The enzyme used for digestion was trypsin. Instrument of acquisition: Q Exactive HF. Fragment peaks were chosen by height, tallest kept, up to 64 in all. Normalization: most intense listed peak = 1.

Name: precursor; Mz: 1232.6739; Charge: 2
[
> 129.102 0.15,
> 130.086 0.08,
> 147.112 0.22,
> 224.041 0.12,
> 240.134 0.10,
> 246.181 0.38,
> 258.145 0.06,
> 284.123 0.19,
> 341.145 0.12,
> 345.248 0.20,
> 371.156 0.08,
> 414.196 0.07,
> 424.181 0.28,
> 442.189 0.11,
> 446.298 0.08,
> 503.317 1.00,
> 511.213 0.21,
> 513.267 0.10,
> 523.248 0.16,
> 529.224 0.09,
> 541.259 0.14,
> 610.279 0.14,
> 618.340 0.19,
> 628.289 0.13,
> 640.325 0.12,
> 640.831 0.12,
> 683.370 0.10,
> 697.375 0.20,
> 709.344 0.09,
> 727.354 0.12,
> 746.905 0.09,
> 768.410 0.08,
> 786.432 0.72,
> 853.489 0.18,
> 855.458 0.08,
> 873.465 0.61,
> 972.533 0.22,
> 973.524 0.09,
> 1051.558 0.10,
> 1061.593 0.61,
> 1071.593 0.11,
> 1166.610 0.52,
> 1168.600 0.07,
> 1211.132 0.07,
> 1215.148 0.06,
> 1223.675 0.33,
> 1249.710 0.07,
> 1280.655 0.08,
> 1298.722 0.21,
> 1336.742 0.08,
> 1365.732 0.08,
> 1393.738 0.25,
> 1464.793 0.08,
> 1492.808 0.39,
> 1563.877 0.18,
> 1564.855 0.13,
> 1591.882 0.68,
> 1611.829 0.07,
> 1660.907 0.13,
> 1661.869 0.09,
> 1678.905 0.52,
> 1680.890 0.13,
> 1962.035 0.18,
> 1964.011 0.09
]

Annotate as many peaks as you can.
y(1) +K 147.112 | y(2) +V 246.181 | y(3) +V 345.248 | y(4) +T 446.298 | y(5) +G 503.317 | y(6) +D 618.340 | y(8) +PA 786.432 | y(9) +S 873.465 | y(10) +V 972.533 | y(11) +V 1071.593 | y(13) +NI 1298.722 | y(21)++ 1061.593 | b(6) 513.267 | b(9) +AIR 853.489 | b(12) +PTD 1166.610 | b(13) +N 1280.655 | b(13)++ 640.831 | b(14) +I 1393.738 | b(15) +V 1492.808 | b(15)++ 746.905 | b(16) +V 1591.882 | b(17) +S 1678.905 | b(20) +PAD 1962.035 | y(1)-H2O 129.102 | y(1)-NH3 130.086 | y(9)-H2O 855.458 | b(17)-H2O 1660.907 | b(17)-NH3 1661.869 | a(16) 1563.877 | p-H2O++ 1223.675 | GTV-H2O internal 240.134 | GTV internal 258.145 | PAD internal 284.123 | PADG internal 341.145 | SPAD internal 371.156 | PADGT internal 442.189 | PTDNI internal 541.259 | PTDNIV internal 640.325

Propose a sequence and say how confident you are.
AVGDGLAIRPTDNIVVSPADGTVVK
Assignment confidence: near certain, 99%

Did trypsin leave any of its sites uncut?
No site was missed.

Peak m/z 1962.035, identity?
m/z 1962.035 is assigned as b(20), that is, the first 20 residues (AVGDGLAIRPTDNIVVSPAD), charge 1+.

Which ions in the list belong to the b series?
b6, b9, b12, b13, b14, b15, b16, b17 and b20.

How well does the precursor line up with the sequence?
Calculation gives m/z 1232.6739, hence an error of 0.0 ppm.